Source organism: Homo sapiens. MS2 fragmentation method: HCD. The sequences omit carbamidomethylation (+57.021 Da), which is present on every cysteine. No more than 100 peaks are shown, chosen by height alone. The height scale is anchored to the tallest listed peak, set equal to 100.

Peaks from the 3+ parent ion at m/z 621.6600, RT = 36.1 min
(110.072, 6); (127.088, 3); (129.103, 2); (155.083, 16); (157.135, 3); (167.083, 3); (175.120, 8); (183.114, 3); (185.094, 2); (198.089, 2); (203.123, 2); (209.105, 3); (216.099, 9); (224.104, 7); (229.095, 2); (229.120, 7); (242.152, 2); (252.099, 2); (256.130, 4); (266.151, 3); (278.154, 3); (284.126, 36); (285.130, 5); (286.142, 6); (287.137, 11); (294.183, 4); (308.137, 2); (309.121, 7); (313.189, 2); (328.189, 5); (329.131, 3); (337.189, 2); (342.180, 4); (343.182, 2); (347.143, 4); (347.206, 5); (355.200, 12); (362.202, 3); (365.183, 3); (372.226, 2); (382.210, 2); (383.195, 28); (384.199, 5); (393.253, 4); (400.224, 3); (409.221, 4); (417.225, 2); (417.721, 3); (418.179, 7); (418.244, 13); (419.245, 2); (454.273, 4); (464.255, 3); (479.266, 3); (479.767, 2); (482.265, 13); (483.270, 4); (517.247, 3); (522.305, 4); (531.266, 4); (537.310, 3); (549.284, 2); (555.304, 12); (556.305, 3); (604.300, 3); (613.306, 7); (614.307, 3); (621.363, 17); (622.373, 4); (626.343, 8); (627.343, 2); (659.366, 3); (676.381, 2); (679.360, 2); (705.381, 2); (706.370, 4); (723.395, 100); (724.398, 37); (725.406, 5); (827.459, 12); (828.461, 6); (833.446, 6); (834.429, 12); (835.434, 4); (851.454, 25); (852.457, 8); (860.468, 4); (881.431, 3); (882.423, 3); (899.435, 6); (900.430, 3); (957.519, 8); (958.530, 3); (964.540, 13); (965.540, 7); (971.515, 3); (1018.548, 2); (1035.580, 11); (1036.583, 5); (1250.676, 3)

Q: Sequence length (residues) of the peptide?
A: It has 18 residues.

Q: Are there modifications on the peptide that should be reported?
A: None to report.

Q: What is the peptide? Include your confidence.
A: PGEVVMSQAIQPAHATAR (near certain)

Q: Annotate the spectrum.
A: 110.072 imm(H), 127.088 a2, 155.083 b2, 175.120 y1, 198.089 internal SQ-H2O, 209.105 internal AH, 216.099 internal SQ, 229.120 internal EV, 242.152 internal IQ, 256.130 a3, 278.154 y5++, 284.126 b3, 285.130 b3 isotope, 286.142 internal GEV, 287.137 internal SQA, 313.189 internal QAI, 328.189 internal EVV, 329.131 internal MSQ-H2O, 347.143 internal MSQ, 347.206 y3, 355.200 a4, 362.202 y7++, 365.183 b4-H2O, 383.195 b4, 384.199 b4 isotope, 400.224 internal SQAI, 417.225 y8-H2O++, 417.721 y8-NH3++, 418.179 internal MSQA, 418.244 y4, 419.245 y4 isotope, 464.255 b5-H2O, 482.265 b5, 483.270 b5 isotope, 549.284 internal PAHATA, 555.304 y5, 556.305 y5 isotope, 613.306 b6, 614.307 b6 isotope, 626.343 y6, 627.343 y6 isotope, 705.381 y7-H2O, 706.370 y7-NH3, 723.395 y7, 724.398 y7 isotope, 725.406 y7 2nd isotope, 833.446 y8-H2O, 834.429 y8-NH3, 835.434 y8-NH3 isotope, 851.454 y8, 852.457 y8 isotope, 881.431 b9-H2O, 899.435 b9, 964.540 y9, 965.540 y9 isotope, 1018.548 y10-NH3, 1035.580 y10, 1036.583 y10 isotope, 1250.676 y12

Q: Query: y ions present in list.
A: y1, y3, y4, y5, y6, y7, y8, y9, y10 and y12.

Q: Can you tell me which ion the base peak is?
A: m/z 723.395 is labelled y7, which refers to the last 7 residues (PAHATAR), charge 1+.